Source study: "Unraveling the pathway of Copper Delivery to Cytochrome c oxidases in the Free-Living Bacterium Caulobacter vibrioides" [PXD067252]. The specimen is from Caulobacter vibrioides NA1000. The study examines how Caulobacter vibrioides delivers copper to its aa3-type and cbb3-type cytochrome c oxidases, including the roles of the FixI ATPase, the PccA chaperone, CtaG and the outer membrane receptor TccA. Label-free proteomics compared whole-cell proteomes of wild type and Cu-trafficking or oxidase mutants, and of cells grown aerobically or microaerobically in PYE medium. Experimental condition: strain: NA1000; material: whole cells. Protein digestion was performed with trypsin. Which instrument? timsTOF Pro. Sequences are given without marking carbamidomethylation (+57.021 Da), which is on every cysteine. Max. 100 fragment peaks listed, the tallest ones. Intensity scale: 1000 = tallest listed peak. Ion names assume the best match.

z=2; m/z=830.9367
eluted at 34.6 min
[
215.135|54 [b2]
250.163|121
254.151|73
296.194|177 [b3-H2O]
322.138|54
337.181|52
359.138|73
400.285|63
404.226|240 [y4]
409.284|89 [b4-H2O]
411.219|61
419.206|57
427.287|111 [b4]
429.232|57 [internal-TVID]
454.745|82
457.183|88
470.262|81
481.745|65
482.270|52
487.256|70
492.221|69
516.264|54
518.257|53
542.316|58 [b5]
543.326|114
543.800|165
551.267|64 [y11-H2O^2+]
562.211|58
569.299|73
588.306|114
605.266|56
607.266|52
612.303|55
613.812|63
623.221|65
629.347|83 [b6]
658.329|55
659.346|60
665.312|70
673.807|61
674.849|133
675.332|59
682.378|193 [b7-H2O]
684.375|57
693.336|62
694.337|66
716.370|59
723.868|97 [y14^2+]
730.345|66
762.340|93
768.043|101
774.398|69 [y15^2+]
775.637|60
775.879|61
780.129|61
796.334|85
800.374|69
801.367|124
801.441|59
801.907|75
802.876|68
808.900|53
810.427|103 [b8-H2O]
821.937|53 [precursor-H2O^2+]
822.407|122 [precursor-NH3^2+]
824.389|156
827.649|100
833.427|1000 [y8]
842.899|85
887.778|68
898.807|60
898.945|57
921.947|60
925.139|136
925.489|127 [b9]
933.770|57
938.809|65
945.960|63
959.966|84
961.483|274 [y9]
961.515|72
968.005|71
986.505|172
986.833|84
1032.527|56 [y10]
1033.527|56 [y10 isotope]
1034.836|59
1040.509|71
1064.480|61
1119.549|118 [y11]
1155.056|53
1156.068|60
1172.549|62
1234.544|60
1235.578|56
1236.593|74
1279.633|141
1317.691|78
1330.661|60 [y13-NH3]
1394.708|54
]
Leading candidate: ITVIDSAQPNAFATGR (0.99)
PTMs: none
Elemental formula: C72H117N21O24
Monoisotopic mass: 1659.8580 Da
Mass error: +0.5 ppm
Intensity explained: 36%
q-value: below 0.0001
Organism: Caulobacter vibrioides
Neutral mass: 1659.859 Da
Order not shown by the fragments: V3-I4, N10-F12, A13-R16